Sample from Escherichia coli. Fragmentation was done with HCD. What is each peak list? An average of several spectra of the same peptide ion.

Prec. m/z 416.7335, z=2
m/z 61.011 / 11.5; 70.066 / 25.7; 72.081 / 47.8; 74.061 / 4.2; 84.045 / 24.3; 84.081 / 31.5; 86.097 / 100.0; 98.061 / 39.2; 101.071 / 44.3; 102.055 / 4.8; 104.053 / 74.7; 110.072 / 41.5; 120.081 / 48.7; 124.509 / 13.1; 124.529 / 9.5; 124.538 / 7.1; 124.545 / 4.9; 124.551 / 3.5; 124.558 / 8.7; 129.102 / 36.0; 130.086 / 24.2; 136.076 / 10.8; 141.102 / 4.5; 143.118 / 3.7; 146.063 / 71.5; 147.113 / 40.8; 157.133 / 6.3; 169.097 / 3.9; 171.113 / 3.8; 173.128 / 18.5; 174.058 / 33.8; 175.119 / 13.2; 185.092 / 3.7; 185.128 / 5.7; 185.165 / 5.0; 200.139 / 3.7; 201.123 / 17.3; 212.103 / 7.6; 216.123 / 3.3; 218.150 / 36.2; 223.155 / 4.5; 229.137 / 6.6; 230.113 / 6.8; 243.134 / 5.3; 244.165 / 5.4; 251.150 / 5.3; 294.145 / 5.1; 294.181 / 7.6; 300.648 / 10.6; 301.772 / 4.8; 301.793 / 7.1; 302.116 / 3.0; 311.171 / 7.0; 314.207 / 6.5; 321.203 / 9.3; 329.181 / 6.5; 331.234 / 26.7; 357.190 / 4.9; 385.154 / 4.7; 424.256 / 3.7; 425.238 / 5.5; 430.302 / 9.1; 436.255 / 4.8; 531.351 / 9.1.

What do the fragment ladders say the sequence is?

The neutral mass calculated from the precursor m/z 416.7335 and charge 2+ is 831.452 Da.

We read the y series from the C-terminus, starting from water plus a proton (19.018):
y1 147.113: +128.095 = K
y2 218.150: +71.037 = A
y3 331.234: +113.084 = L/I
y4 430.302: +99.068 = V
y5 531.351: +101.049 = T
What remains between the final y ion and the whole peptide (MH+)? 301.11 = a mass that would fit D + W

b series, read from the N-terminus, starting from a proton (1.007):
b1 174.058: +173.051 = M with the terminal +42.01
b2 302.116: +128.058 = Q

The peptide (+42.01)-MQTVLAK is the match, with a theoretical mass of 831.452 Da. The mass differences alone cannot distinguish L from I.

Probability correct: 0.99
Assignments: 147.113: y1 | 218.150: y2 | 331.234: y3 | 430.302: y4 | 531.351: y5 | 174.058: b1 | 302.116: b2 | 129.102: y1-H2O | 130.086: y1-NH3 | 200.139: y2-H2O | 201.123: y2-NH3 | 314.207: y3-NH3 | 321.203: y6-H2O^2 | 385.154: b3-H2O | 146.063: a1 | 157.133: internal LA-CO | 185.128: internal LA | 212.103: internal QT-H2O | 230.113: internal QT | 311.171: internal QTV-H2O | 329.181: internal QTV | 72.081: immonium V | 74.061: immonium T | 84.045: immonium Q-NH3 | 84.081: immonium K-NH3 | 86.097: immonium L/I | 101.071: immonium Q | 104.053: immonium M